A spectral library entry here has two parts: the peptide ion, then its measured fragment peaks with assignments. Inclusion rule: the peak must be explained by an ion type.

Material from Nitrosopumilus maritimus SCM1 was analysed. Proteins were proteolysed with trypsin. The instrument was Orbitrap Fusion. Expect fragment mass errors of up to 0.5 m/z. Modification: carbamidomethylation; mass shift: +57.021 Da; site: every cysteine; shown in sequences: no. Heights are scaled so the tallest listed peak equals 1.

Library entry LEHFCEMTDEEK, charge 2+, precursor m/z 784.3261
1421.53 / 0.10 b_11
1189.52 / 0.32 y_9 isotope
1188.46 / 0.51 y_9
1041.46 / 0.53 y_8
881.44 / 0.11 y_7
816.30 / 0.16 b_6
752.29 / 0.24 y_6
663.26 / 1.00 y_10^2
637.87 / 0.38 b_10-H2O^2
621.34 / 0.11 y_5
594.72 / 0.14 y_9^2
527.34 / 0.14 b_4
380.22 / 0.29 b_3
276.11 / 0.16 y_2
147.06 / 0.25 y_1
129.16 / 0.38 y_1-H2O
Chance of being right: 0.99

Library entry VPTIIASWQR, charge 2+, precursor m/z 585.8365
1072.69 / 0.09 y_9 isotope
1071.63 / 0.12 y_9
975.58 / 0.30 y_8 isotope
974.57 / 0.67 y_8
956.61 / 0.03 y_8-H2O
873.54 / 0.46 y_7
760.45 / 1.00 y_6
742.34 / 0.02 y_6-H2O
648.40 / 0.18 y_5 isotope
647.35 / 0.76 y_5
576.83 / 0.04 precursor-H2O^2
576.34 / 0.29 y_4
536.31 / 0.39 y_9^2
524.33 / 0.05 b_5
496.39 / 0.08 a_5
489.29 / 0.07 y_3
437.32 / 0.02 y_7^2
412.29 / 0.02 b_4 isotope
411.31 / 0.11 b_4
394.23 / 0.02 b_4-H2O isotope
393.28 / 0.08 b_4-H2O
383.31 / 0.12 a_4
303.18 / 0.05 y_2
298.24 / 0.14 b_3
280.17 / 0.08 b_3-H2O
197.17 / 0.24 b_2
175.10 / 0.06 y_1
169.15 / 0.18 a_2
Chance of being right: 0.99

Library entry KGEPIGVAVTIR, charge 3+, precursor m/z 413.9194
752.51 / 0.13 b_8
716.45 / 0.09 y_7 isotope
715.53 / 0.28 y_7
682.39 / 0.11 b_7 isotope
681.44 / 0.27 b_7
658.47 / 0.06 y_6
583.38 / 0.26 b_6 isotope
582.38 / 0.71 b_6
560.43 / 0.30 y_5 isotope
559.43 / 1.00 y_5
526.33 / 0.04 b_5 isotope
525.37 / 0.09 b_5
489.38 / 0.16 y_4 isotope
488.36 / 0.60 y_4
390.29 / 0.16 y_3 isotope
389.33 / 0.74 y_3
373.28 / 0.06 y_3-NH3 isotope
372.26 / 0.18 y_3-NH3
315.21 / 0.15 b_3
297.22 / 0.05 b_3-H2O
288.27 / 0.16 y_2
287.25 / 0.03 a_3
271.21 / 0.09 y_2-NH3
186.16 / 0.06 b_2
175.17 / 0.23 y_1
Chance of being right: 0.99

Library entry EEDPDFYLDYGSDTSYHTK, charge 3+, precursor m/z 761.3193
1387.68 / 0.34 y_12 isotope
1386.64 / 0.35 y_12
1274.60 / 0.29 y_11 isotope
1273.50 / 0.78 y_11
1158.56 / 0.54 y_10
1012.49 / 0.29 y_17^2
996.49 / 0.54 y_9 isotope
995.51 / 1.00 y_9
954.90 / 0.39 y_16^2
938.67 / 0.29 y_8
851.42 / 0.35 y_7
718.44 / 0.27 y_6-H2O or y_18^3
675.36 / 0.32 y_17^3
637.39 / 0.39 y_11^2
635.36 / 0.38 y_5
579.73 / 0.31 y_10^2
530.31 / 0.31 y_4-H2O
498.38 / 0.33 y_9^2
385.21 / 0.61 y_3
356.13 / 0.60 b_3-H2O
Chance of being right: 0.99

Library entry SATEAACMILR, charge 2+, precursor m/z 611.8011
1065.60 / 0.20 y_9 isotope
1064.56 / 0.24 y_9
964.55 / 0.20 y_8 isotope
963.56 / 0.44 y_8
946.45 / 0.03 y_8-NH3
945.57 / 0.03 y_8-H2O
835.51 / 0.47 y_7 isotope
834.51 / 1.00 y_7
763.45 / 0.73 y_6
692.37 / 0.46 y_5
532.40 / 0.12 y_4
523.83 / 0.12 y_9-H2O^2
515.38 / 0.03 y_4-NH3
513.31 / 0.03 b_6-H2O
443.28 / 0.02 b_5-H2O isotope
442.21 / 0.09 b_5-H2O
401.29 / 0.12 y_3
389.19 / 0.05 b_4
372.11 / 0.02 b_4-H2O isotope
371.20 / 0.13 b_4-H2O
288.24 / 0.13 y_2
271.20 / 0.03 y_2-NH3
260.15 / 0.16 b_3
242.12 / 0.17 b_3-H2O
175.14 / 0.14 y_1
159.10 / 0.21 b_2
131.05 / 0.20 a_2
Chance of being right: 0.99